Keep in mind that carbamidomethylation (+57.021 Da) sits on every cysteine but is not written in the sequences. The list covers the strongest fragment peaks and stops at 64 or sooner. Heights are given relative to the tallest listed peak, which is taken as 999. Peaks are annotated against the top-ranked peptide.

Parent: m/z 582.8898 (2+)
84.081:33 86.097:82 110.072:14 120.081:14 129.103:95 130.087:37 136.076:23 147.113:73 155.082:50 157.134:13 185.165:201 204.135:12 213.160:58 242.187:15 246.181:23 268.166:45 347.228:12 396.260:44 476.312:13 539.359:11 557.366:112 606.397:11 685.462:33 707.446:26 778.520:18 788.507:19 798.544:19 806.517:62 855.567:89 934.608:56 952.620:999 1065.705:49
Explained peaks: y(1) at 147.113 | y(2) at 246.181 | y(3) at 347.228 | y(5) at 557.366 | y(6) at 685.462 | y(7) at 798.544 | y(8) at 855.567 | y(9) at 952.620 | y(10) at 1065.705 | b(2) at 213.160 | y(1)-H2O at 129.103 | y(1)-NH3 at 130.087 | y(5)-H2O at 539.359 | y(9)-H2O at 934.608 | a(2) at 185.165 | int PG at 155.082 | int LK at 242.187 | int LPG at 268.166 | int PGLK at 396.260 | int PGLKPL at 606.397 | K-NH3 immonium at 84.081 | L/I immonium at 86.097
Best match: VLPGLKPLTVK
Estimated probability: 0.99
PTMs: none
Molecular formula: C56H101N13O13
Mass error: +0.7 ppm
Intensity explained: 91%
Backbone bonds with an ion: 9 of 10
Protein: NmrA-like domain-containing protein (BJF96_g10301, A0AA44W7I1)
Location: 285-295
Species: Verticillium dahliae
Precursor neutral mass: 1163.765 Da

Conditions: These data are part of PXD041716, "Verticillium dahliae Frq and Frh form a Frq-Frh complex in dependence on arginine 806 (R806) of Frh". Organism(s): Verticillium dahliae JR2. Experimental condition: strain: JR2; material: mycelium; medium: simulated xylem medium; time: 2 days; extract: GFP pull-down eluate. Proteins were proteolysed with trypsin. Spectrometer: Q Exactive HF. The software merged each recognised isotope cluster into one peak at charge 1.